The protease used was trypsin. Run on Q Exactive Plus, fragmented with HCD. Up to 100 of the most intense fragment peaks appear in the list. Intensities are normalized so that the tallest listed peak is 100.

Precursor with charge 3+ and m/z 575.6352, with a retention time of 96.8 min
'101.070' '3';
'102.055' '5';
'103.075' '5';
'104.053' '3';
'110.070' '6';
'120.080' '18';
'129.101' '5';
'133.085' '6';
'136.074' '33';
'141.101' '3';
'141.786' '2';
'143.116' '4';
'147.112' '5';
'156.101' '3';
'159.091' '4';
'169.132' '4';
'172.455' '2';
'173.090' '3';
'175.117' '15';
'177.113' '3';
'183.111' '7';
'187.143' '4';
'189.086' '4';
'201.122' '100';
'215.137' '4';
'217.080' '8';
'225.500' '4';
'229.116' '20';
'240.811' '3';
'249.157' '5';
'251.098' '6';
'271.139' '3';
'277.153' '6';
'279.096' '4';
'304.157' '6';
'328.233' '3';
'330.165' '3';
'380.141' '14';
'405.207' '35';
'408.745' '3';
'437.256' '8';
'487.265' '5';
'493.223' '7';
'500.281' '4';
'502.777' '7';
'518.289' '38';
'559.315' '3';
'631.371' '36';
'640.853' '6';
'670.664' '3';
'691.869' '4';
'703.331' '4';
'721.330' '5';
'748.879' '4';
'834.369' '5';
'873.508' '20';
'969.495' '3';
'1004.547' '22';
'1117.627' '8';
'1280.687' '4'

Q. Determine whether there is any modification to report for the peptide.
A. The answer is yes: a diglycine remnant of ubiquitin on K8.

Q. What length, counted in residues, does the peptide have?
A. 13 residues in total.

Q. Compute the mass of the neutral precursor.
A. The calculation (m/z − 1.00728) × 3 returns 1723.884 Da.

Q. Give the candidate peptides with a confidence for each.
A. {"DLTDYLMK[GG]ILTER": 0.99}

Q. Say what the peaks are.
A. 201.122 (a2); 518.289 (y4); 631.371 (y5); 405.207 (y3); 136.074 (imm Y); 1004.547 (y7); 873.508 (y6); 229.116 (b2); 175.117 (y1); 380.141 (int. TDY); 217.080 (int. TD); 437.256 (y6++); 1117.627 (y8); 502.777 (y7++); 493.223 (int. LTDY); 277.153 (int. YL); 640.853 (y9++); 251.098 (int. DY-CO); 304.157 (y2); 487.265 (int. LMK[GG]); 834.369 (b7-H2O); 249.157 (int. YL-CO); 721.330 (b6); 102.055 (imm E); 187.143 (int. LT-CO); 703.331 (b6-H2O); 500.281 (y4-H2O); 748.879 (y11++); 1280.687 (y9); 279.096 (int. DY); 215.137 (int. LT); 189.086 (int. TD-CO); 104.053 (imm M); 559.315 (y8++); 330.165 (b3)

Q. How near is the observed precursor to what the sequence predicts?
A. The m/z calculates to 575.6344, so the error is +1.3 ppm.

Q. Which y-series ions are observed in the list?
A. y1, y2, y3, y4, y5, y6, y7, y8, y9 and y11.

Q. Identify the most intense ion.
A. The annotation at m/z 201.122 is a2, which stands for the first 2 residues (DL), charge 1+, minus CO.